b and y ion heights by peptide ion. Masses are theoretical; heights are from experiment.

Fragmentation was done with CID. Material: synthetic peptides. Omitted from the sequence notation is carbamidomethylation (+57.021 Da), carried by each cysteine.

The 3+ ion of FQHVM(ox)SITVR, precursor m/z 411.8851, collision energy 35
1) 137.597|1 (y2(2+))
2) 175.119|5 (y1)
3) 188.121|2 (y3(2+))
4) 207.100|1 (b3(2+))
5) 244.663|2 (y4(2+))
6) 256.634|1 (b4(2+))
7) 274.187|7 (y2)
8) 276.134|6 (b2)
9) 288.179|2 (y5(2+))
10) 330.152|19 (b5(2+))
11) 361.697|6 (y6(2+))
12) 373.668|6 (b6(2+))
13) 375.235|100 (y3)
14) 411.231|1 (y7(2+))
15) 413.193|1 (b3)
16) 430.210|10 (b7(2+))
17) 488.319|10 (y4)
18) 512.262|9 (b4)
19) 530.268|1 (b9(2+))
20) 543.790|12 (y9(2+))
21) 575.351|31 (y5)
22) 659.297|6 (b5)
23) 722.387|2 (y6)
24) 746.329|7 (b6)
25) 821.455|1 (y7)
26) 859.413|1 (b7)
27) 958.514|1 (y8)
28) 960.461|1 (b8)
29) 1059.529|1 (b9)

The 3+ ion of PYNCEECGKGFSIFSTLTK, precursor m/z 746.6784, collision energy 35
1) 248.160|2 (y2)
2) 261.123|5 (b2)
3) 275.166|1 (y5(2+))
4) 361.245|1 (y3)
5) 375.166|5 (b3)
6) 405.242|1 (y7(2+))
7) 462.292|2 (y4)
8) 522.292|1 (y9(2+))
9) 535.197|1 (b4)
10) 549.324|4 (y5)
11) 569.718|1 (b9(2+))
12) 598.229|3 (b10(2+))
13) 614.850|4 (y11(2+))
14) 643.361|8 (y12(2+))
15) 664.240|5 (b5)
16) 671.763|5 (b11(2+))
17) 696.393|15 (y6)
18) 715.279|4 (b12(2+))
19) 723.376|16 (y13(2+))
20) 771.821|2 (b13(2+))
21) 787.898|9 (y14(2+))
22) 793.282|9 (b6)
23) 809.477|7 (y7)
24) 845.355|1 (b14(2+))
25) 852.419|9 (y15(2+))
26) 896.509|19 (y8)
27) 932.434|19 (y16(2+))
28) 939.395|1 (b16(2+))
29) 953.313|6 (b7)
30) 989.456|100 (y17(2+))
31) 1010.334|2 (b8)
32) 1043.577|7 (y9)
33) 1046.461|3 (b18(2+))
34) 1070.988|30 (y18(2+))
35) 1100.599|20 (y10)
36) 1138.429|3 (b9)
37) 1195.451|1 (b10)
38) 1228.694|1 (y11)
39) 1285.715|1 (y12)
40) 1342.519|1 (b11)
41) 1429.551|1 (b12)
42) 1445.746|1 (y13)
43) 1574.788|1 (y14)
44) 1689.704|1 (b14)
45) 1703.831|1 (y15)
46) 1877.783|1 (b16)

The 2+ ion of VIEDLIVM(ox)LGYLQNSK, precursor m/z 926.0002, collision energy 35
1) 342.202|4 (b3)
2) 348.188|19 (y3)
3) 457.229|10 (b4)
4) 476.246|25 (y4)
5) 535.271|1 (y9(2+))
6) 570.313|20 (b5)
7) 589.330|48 (y5)
8) 641.347|2 (y11(2+))
9) 683.397|30 (b6)
10) 697.889|1 (y12(2+))
11) 752.394|59 (y6)
12) 755.403|6 (y13(2+))
13) 782.466|30 (b7)
14) 809.415|100 (y7)
15) 819.924|4 (y14(2+))
16) 876.466|4 (y15(2+))
17) 929.501|5 (b8)
18) 1042.585|49 (b9)
19) 1069.535|55 (y9)
20) 1099.607|43 (b10)
21) 1168.603|58 (y10)
22) 1262.670|32 (b11)
23) 1281.687|19 (y11)
24) 1375.754|29 (b12)
25) 1394.771|6 (y12)
26) 1503.813|14 (b13)
27) 1509.798|3 (y13)
28) 1617.856|6 (b14)
29) 1638.841|2 (y14)
30) 1704.888|3 (b15)
31) 1751.925|1 (y15)

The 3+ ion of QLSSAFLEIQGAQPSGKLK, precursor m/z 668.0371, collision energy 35
1) 223.160|1 (y4(2+))
2) 242.150|2 (b2)
3) 260.197|2 (y2)
4) 315.203|3 (y6(2+))
5) 329.182|1 (b3)
6) 379.232|1 (y7(2+))
7) 388.292|1 (y3)
8) 414.751|1 (y8(2+))
9) 416.214|1 (b4)
10) 443.261|5 (y9(2+))
11) 445.313|2 (y4)
12) 487.251|1 (b5)
13) 507.291|3 (y10(2+))
14) 532.345|2 (y5)
15) 563.833|8 (y11(2+))
16) 628.354|20 (y12(2+))
17) 629.398|21 (y6)
18) 684.896|44 (y13(2+))
19) 747.404|2 (b7)
20) 758.430|100 (y14(2+))
21) 793.949|38 (y15(2+))
22) 828.494|7 (y8)
23) 837.465|23 (y16(2+))
24) 871.957|6 (b17(2+))
25) 876.446|3 (b8)
26) 880.981|79 (y17(2+))
27) 885.515|9 (y9)
28) 928.499|4 (b18(2+))
29) 989.530|1 (b9)
30) 1013.574|4 (y10)
31) 1117.589|1 (b10)
32) 1126.658|2 (y11)
33) 1174.610|1 (b11)
34) 1255.700|1 (y12)
35) 1368.785|1 (y13)
36) 1742.907|1 (b17)